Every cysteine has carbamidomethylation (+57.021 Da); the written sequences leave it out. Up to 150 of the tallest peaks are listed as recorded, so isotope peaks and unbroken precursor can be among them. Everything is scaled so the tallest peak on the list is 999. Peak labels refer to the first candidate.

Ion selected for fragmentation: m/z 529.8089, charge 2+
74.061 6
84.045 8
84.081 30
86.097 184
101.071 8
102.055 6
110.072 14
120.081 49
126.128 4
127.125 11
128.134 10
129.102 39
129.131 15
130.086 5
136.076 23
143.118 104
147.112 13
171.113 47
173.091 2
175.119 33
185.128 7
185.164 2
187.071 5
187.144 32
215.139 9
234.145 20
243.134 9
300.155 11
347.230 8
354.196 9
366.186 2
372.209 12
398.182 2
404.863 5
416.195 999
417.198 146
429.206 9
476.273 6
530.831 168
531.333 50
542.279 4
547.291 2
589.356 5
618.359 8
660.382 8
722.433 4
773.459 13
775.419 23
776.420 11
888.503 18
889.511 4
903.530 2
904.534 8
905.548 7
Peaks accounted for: 147.112 (y1), 234.145 (y2), 347.230 (y3), 476.273 (y4), 589.356 (y5), 775.419 (y7), 888.503 (y8), 171.113 (b2), 129.102 (y1-H2O), 130.086 (y1-NH3), 143.118 (a2), 300.155 (LGE internal), 84.045 (E-H2O immonium), 84.081 (K-NH3 immonium), 86.097 (L/I immonium), 102.055 (E immonium), 776.420 (y7 isotope), 889.511 (y8 isotope)
Candidate sequences:
1. AVLGEIEISK, fairly confident, 90%
Mods: none
Elemental formula: C47H83N11O16
Share of listed intensity explained: 24%
Backbone bonds with an ion: 7 of 9
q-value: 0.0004
Order not fixed by the main ion series: A1-V2, G4-E5

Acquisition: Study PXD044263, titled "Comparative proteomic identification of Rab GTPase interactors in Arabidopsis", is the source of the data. Origin (species): Arabidopsis thaliana. The sample: strain: Col-0; material: roots; treatment: naphthyl acetic acid; dose: 5 µM; time: 3 days after treatment (17 days growth); medium: 0.3x Murashige and Skoog, 1% sucrose, liquid; extract: anti-GFP co-immunoprecipitation of crosslinked microsomes. The enzyme used for digestion was trypsin. Data were collected on Q Exactive.